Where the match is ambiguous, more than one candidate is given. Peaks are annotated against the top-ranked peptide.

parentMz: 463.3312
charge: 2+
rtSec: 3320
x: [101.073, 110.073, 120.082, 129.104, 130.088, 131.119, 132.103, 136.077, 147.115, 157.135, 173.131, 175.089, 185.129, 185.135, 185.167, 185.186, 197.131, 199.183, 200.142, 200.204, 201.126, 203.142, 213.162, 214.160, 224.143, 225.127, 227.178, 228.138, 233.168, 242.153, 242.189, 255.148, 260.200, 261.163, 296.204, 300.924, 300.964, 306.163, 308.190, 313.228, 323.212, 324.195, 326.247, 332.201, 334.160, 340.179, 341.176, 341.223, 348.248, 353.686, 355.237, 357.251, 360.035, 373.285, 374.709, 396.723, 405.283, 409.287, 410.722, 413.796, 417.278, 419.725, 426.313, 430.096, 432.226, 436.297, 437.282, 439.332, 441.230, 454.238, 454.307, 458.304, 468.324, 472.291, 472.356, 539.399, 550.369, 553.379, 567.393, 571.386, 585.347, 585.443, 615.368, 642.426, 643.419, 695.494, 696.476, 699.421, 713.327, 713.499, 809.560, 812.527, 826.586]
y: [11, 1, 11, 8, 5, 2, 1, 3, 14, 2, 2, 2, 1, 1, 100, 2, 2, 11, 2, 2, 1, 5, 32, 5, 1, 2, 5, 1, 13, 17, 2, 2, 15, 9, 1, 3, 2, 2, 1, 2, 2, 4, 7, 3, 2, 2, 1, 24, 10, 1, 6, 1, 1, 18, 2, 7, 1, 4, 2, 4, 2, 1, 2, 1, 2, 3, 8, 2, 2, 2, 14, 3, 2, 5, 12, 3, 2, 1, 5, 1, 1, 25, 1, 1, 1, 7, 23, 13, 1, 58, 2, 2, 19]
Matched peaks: immonium Q = 101.073, y1-H2O = 129.104, y1-NH3 = 130.088, y1 = 147.115, a2 = 185.167, internal-IL-CO = 199.183, b2 = 213.162, internal-LQ-CO = 214.160, internal-IL = 227.178, internal-LQ = 242.153, y2-H2O = 242.189, y2 = 260.200, a3 = 313.228, b3-H2O = 323.212, b3-NH3 = 324.195, internal-LVI = 326.247, b3 = 341.223, internal-LQL = 355.237, y6²⁺ = 357.251, y3 = 373.285, y7-NH3²⁺ = 405.283, y7²⁺ = 413.796, a4 = 426.313, b4-H2O = 436.297, b4-NH3 = 437.282, internal-LVIL = 439.332, b4 = 454.307, y4 = 472.356, b5 = 553.379, y5 = 585.443, y6-NH3 = 696.476, y6 = 713.499, y7-NH3 = 809.560, y7 = 826.586
Interpretation: VLQLVILK [0.99]
Theoretical neutral mass: 924.6372 Da | Intensity explained: 73% | Cleavages seen: 7 of 7 | Precursor neutral mass: 924.648 Da

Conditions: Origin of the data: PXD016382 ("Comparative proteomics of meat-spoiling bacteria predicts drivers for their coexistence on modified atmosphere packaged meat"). Experimental condition: material: bacterial cells; medium: meat simulation medium; time: exponential growth phase. For digestion, trypsin was used. Instrument: Q Exactive HF-X; fragmentation: HCD.